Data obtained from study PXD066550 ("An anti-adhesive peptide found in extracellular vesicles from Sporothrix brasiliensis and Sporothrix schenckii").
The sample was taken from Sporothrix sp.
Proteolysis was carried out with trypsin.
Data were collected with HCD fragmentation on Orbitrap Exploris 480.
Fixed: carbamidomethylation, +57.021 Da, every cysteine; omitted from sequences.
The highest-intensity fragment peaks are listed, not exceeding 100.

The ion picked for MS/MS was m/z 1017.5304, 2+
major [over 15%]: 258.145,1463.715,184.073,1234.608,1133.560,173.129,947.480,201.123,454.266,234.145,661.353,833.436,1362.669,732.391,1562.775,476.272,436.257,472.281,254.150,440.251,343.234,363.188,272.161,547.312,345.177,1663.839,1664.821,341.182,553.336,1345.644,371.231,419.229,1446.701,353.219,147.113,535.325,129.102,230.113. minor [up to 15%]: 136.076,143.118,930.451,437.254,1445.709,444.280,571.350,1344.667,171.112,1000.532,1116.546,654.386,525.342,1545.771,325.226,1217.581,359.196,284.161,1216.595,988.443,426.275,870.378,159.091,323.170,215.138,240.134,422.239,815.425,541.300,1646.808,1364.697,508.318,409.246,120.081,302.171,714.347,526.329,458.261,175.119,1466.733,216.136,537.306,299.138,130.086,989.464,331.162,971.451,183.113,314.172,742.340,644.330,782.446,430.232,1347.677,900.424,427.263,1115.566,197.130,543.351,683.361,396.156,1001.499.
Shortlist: unidentified